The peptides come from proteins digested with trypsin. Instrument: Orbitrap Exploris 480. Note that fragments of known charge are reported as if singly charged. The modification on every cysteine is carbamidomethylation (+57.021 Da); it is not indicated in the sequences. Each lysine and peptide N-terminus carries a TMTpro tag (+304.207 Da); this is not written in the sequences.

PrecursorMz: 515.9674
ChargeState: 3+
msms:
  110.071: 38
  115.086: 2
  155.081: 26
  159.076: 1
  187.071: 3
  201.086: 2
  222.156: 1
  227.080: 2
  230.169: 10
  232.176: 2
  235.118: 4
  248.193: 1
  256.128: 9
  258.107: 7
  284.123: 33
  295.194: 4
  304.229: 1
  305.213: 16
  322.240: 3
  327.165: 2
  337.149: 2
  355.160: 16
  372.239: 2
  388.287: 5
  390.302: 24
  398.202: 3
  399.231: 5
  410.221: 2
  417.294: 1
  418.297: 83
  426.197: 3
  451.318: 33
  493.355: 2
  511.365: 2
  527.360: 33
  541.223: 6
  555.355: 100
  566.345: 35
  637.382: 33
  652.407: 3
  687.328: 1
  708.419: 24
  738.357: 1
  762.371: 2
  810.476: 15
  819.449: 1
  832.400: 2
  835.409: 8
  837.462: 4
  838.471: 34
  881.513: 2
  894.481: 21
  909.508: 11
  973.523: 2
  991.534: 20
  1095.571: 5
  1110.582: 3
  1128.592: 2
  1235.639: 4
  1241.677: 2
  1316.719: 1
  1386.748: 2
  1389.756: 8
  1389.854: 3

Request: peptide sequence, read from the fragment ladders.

From precursor m/z 515.9674 and charge 3+, the neutral mass comes to 1544.880 Da.

y series read C-terminus first; origin at water plus a proton (19.018):
y1 451.318: +432.300 = K(+304.21)
y2 566.345: +115.027 = D
y3 637.382: +71.037 = A
y4 708.419: +71.037 = A
y5 837.462: +129.043 = E
y6 894.481: +57.019 = G
y7 991.534: +97.053 = P
y8 1128.592: +137.058 = H
Subtracting the last y ion from MH+: 417.30 = L/I with the terminal +304.21

b ions: N-terminus first, starting mass one proton (1.007):
b1 418.297: +417.290 = L/I with the terminal +304.21
b2 555.355: +137.058 = H
b3 652.407: +97.052 = P
b(n) 838.471: +186.064 = a gap, perhaps W, or A + D, or E + G
b(n) 909.508: +71.037 = A
b(n) 1095.571: +186.063 = a gap, perhaps W, or A + D, or E + G
End of the b ladder to MH+ - H2O: 432.31 = K(+304.21)

The peptide comes out as IHPGEAADK, calculated mass 1544.881 Da. Telling L from I takes more than these masses.

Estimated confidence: high
Fragment annotation: 110.071 (imm. H), 155.081 (int. PG), 159.076 (int. GE-CO), 187.071 (int. GE), 201.086 (int. EA), 235.118 (int. HP), 258.107 (int. GEA), 284.123 (int. PGE), 305.213 (intact tag), 355.160 (int. PGEA), 390.302 (a1), 418.297 (b1), 426.197 (int. PGEAA), 451.318 (y1), 527.360 (a2), 541.223 (int. PGEAAD), 555.355 (b2), 566.345 (y2), 637.382 (y3), 652.407 (b3), 708.419 (y4), 810.476 (a5), 819.449 (y5-H2O), 837.462 (y5), 838.471 (b5), 881.513 (a6), 894.481 (y6), 909.508 (b6), 973.523 (y7-H2O), 991.534 (y7), 1095.571 (b8), 1110.582 (y8-H2O), 1128.592 (y8)